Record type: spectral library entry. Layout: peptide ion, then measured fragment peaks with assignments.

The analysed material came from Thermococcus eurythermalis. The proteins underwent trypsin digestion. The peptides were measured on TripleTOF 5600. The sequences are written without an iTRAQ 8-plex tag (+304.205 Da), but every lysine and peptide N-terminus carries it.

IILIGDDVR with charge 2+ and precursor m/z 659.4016
[136.075,15]
[141.097,11]
[143.101,12]
[145.102,14]
[147.108,11]
[160.087,6]
[163.094,5]
[163.110,5]
[175.118,20] "y1"
[201.183,31]
[203.183,7]
[205.188,5]
[219.191,23]
[221.203,6]
[223.202,5]
[257.165,6] "y2-NH3"
[274.186,100] "y2"
[304.224,7]
[305.209,32]
[389.213,13] "y3"
[390.302,7] "a1"
[404.278,16]
[418.292,53] "b1"
[451.313,36]
[452.279,51]
[468.276,6]
[475.307,7]
[531.367,14]
[531.386,17] "b2"
[549.336,8]
[552.365,19]
[561.262,10] "y5"
[589.361,13]
[644.455,16]
[644.474,8] "b3"
[662.399,31]
[662.429,19]
[662.451,5]
[674.346,12] "y6"
[755.429,8]
[757.550,6] "b4"
[775.495,10]
[787.426,19] "y7"
[787.460,8]
[846.523,11]
[846.546,10]
[900.497,31]
[900.529,33] "y8"
[900.557,6]
[929.589,5] "b6"
[1013.562,8]
[1013.601,52]
[1014.584,14]
[1014.630,15]
[1032.489,6]
[1032.535,9]
[1044.625,25] "b7"
[1044.656,5]
[1099.613,11]
[1170.702,8]
[1317.676,7]
[1317.801,77] "p"
[1317.863,8]
[1471.740,6]
Confidence: near certain, 99%

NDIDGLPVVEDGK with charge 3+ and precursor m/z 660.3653
[136.073,12]
[141.094,15]
[143.098,20]
[145.098,21]
[145.110,12]
[147.111,14]
[158.080,10]
[160.087,19]
[162.090,10]
[163.096,29]
[163.111,16]
[166.100,18]
[169.132,49]
[197.127,37]
[201.122,15]
[201.182,53]
[203.181,20]
[205.189,12]
[219.191,35]
[221.190,14]
[229.119,12]
[255.085,13]
[296.200,12]
[305.204,16]
[305.218,12]
[419.246,22]
[419.265,13]
[434.248,9]
[451.323,42] "y1"
[468.267,18]
[508.327,31]
[508.357,19]
[534.275,52] "b2"
[534.294,18]
[534.306,10]
[539.307,17]
[580.355,13]
[623.371,24] "y3"
[647.366,25] "b3"
[670.362,12]
[694.424,10]
[734.402,13] "y4-H2O"
[739.386,12]
[752.401,22] "y4"
[752.431,16]
[762.388,27] "b4"
[762.406,18]
[818.414,11]
[819.391,39]
[819.419,100] "b5"
[851.481,27] "y5"
[880.462,14]
[886.461,18]
[887.431,20]
[904.487,15]
[904.511,32]
[932.464,20]
[932.497,72] "b6"
[932.533,16] "y6-H2O"
[999.491,13]
[1016.584,25]
[1016.615,14]
[1319.721,12]
[1319.780,35]
Confidence: near certain, 99%

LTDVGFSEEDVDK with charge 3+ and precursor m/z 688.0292
[102.054,7] "immonium E"
[141.096,14]
[143.103,11]
[145.099,9]
[147.107,16]
[160.089,6]
[175.119,6]
[187.106,8]
[189.086,14]
[199.071,12]
[201.181,39]
[203.182,14]
[217.079,21]
[217.095,7]
[219.193,30]
[221.193,12]
[241.079,7]
[245.073,6]
[259.091,5]
[274.118,10]
[305.212,21] "whole tag"
[328.114,6]
[348.164,6]
[404.280,20]
[418.292,48] "b1"
[418.317,8]
[451.310,54] "y1"
[451.328,15]
[461.149,8] "internal-SEED"
[501.330,6] "b2-H2O"
[519.349,9] "b2"
[566.344,90] "y2"
[634.367,100] "b3"
[635.399,7]
[665.410,29] "y3"
[705.445,6] "a4"
[733.423,34]
[733.446,34] "b4"
[733.471,6]
[780.436,28] "y4"
[790.456,94]
[790.462,6] "b5"
[790.492,9]
[791.481,17]
[859.498,14]
[891.482,6] "y5-H2O"
[909.466,9]
[909.487,8] "y5"
[909.555,8]
[910.528,6]
[937.509,23]
[937.531,7] "b6"
[937.547,9]
[972.562,14]
[972.585,15]
[972.613,9]
[1006.551,16] "b7-H2O"
[1024.547,8] "b7"
[1071.640,19]
[1071.664,22]
[1153.619,9] "b8"
[1375.753,8]
[1375.851,36]
[1398.669,7]
Confidence: near certain, 99%

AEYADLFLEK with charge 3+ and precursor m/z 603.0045
[102.055,4] "immonium E"
[129.104,4]
[136.075,21] "immonium Y"
[141.099,10]
[143.101,9]
[145.105,11]
[147.109,9]
[157.131,6]
[163.098,7]
[166.102,10]
[187.124,4]
[201.182,35]
[203.182,7]
[205.190,6]
[215.118,5]
[215.142,7]
[219.193,32]
[221.193,7]
[233.128,4]
[233.162,6]
[243.130,6] "internal-LE"
[255.089,4]
[259.090,7]
[305.201,8]
[305.214,11]
[376.246,20] "b1"
[376.267,5]
[404.273,20]
[404.289,12]
[451.315,49] "y1"
[477.299,5] "y5++"
[503.348,19]
[505.289,28] "b2"
[505.307,5]
[522.344,16]
[522.362,6]
[562.355,11] "y2-H2O"
[580.361,32] "y2"
[616.422,11]
[616.445,9]
[640.366,5] "a3"
[651.387,5]
[651.411,4]
[668.345,13] "b3"
[668.377,6]
[693.427,6]
[693.448,12] "y3"
[720.370,5]
[739.384,8] "b4"
[739.416,5]
[745.458,6]
[745.478,12]
[745.505,5]
[764.489,6]
[854.417,100] "b5"
[854.479,6]
[855.438,7]
[874.498,22]
[874.532,21]
[939.516,4]
[967.488,15] "b6"
[967.525,8]
[1044.604,4]
[1114.569,6] "b7"
Confidence: near certain, 99%

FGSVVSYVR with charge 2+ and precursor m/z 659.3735
[136.075,7] "immonium Y"
[141.093,5]
[143.100,3]
[145.108,3]
[147.108,6]
[158.092,2] "y1-NH3"
[159.102,3]
[175.117,15] "y1"
[201.184,7]
[203.183,8]
[205.189,2]
[219.192,4]
[221.195,5]
[251.102,2]
[257.161,4] "y2-NH3"
[274.185,2] "y2"
[304.225,2]
[305.210,4] "whole tag"
[350.175,2]
[373.190,2]
[404.279,2]
[420.224,2] "y3-NH3"
[424.282,4] "a1"
[424.296,2]
[437.248,2] "y3"
[451.315,3]
[452.280,12] "b1"
[475.212,2]
[507.257,2] "y4-NH3"
[509.295,3] "b2"
[524.285,5] "y4"
[549.286,2]
[596.332,5] "b3"
[623.340,4] "y5"
[623.363,4]
[677.387,2] "b4-H2O"
[695.396,6] "b4"
[722.420,3] "y6"
[794.468,5] "b5"
[809.454,6] "y7"
[848.459,2] "y8-H2O"
[863.481,3]
[863.504,3] "b6-H2O"
[866.474,29] "y8"
[881.506,3] "b6"
[996.530,2]
[1013.545,100]
[1026.534,2]
[1044.568,2] "b7"
[1097.561,7]
[1099.547,4]
[1099.573,5]
[1099.602,2]
[1143.638,2] "b8"
[1153.630,7]
[1155.617,2]
[1169.641,2]
[1171.632,14]
[1171.671,6]
[1172.617,3]
[1173.648,8]
[1177.646,2]
[1299.734,2]
[1317.746,99] "p"
Confidence: near certain, 99%